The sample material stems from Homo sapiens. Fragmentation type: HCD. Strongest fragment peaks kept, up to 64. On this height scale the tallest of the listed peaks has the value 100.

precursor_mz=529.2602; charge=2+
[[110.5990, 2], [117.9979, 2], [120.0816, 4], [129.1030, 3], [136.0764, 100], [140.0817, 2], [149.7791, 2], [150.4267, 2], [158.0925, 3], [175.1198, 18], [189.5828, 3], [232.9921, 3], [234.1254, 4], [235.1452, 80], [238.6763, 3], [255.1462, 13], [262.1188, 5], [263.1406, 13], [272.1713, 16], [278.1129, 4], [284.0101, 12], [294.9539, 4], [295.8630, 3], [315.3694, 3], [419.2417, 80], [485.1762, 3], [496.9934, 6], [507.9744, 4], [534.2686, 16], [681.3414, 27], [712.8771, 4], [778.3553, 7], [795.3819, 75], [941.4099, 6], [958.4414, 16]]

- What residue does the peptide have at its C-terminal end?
  R = arginine.

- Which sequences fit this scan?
  VYNFDFPR (high)

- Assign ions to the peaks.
  120.0816 (immonium F), 136.0764 (immonium Y), 158.0925 (y1-NH3), 175.1198 (y1), 234.1254 (internal NF-CO), 235.1452 (a2), 255.1462 (y2-NH3), 262.1188 (internal NF), 263.1406 (b2), 272.1713 (y2), 278.1129 (internal YN), 419.2417 (y3), 534.2686 (y4), 681.3414 (y5), 778.3553 (y6-NH3), 795.3819 (y6), 941.4099 (y7-NH3), 958.4414 (y7)

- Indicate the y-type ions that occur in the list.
  y1, y2, y3, y4, y5, y6 and y7.

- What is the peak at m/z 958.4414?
  Assignment for m/z 958.4414: y7, i.e. the last 7 residues (YNFDFPR), charge 1+.

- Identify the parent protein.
  Probable ATP-dependent RNA helicase DDX43 (DDX43, Q9NXZ2), residues 559 to 566.

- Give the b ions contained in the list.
  b2.